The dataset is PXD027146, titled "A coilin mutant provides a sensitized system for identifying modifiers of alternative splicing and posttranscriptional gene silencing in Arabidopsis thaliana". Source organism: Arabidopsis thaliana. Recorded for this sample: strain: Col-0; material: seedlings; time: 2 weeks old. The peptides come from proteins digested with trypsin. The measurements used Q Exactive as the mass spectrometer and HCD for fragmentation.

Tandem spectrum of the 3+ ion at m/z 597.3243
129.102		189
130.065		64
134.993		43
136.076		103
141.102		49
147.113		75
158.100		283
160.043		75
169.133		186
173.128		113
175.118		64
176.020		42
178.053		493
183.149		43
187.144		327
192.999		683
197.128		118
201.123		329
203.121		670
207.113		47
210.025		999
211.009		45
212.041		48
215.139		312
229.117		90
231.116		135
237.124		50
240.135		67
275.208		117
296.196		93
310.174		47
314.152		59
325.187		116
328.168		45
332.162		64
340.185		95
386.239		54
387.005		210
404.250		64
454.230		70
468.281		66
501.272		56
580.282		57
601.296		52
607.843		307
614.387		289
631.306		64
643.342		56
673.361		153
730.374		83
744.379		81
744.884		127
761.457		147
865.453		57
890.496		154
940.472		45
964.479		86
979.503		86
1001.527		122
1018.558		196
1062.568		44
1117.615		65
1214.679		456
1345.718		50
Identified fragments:
* 129.102 = y1-H2O
* 147.113 = y1
* 203.121 = a2
* 231.116 = b2
* 275.208 = y2
* 314.152 = b3-H2O
* 325.187 = int PVQ
* 328.168 = int MPV
* 332.162 = b3
* 340.185 = int PIE
* 386.239 = y3-H2O
* 404.250 = y3
* 454.230 = int PVQE
* 468.281 = int PIEK
* 501.272 = y8-NH3++
* 601.296 = int PVQEF
* 607.843 = y10++
* 614.387 = y5
* 673.361 = y11++
* 761.457 = y6
* 890.496 = y7
* 1001.527 = y8-NH3
* 1018.558 = y8
* 1117.615 = y9
* 1214.679 = y10
* 1345.718 = y11
Possible identities:
1. MVTLMPVQEFPIEKK (0.99)
Elemental formula: C82H136N18O22S2; Cleavages seen: 12 of 14; Protein match: Coilin (COIL, Q8RWK8); Residues: 458-472; Taxon: Arabidopsis thaliana; Measured neutral mass: 1788.951 Da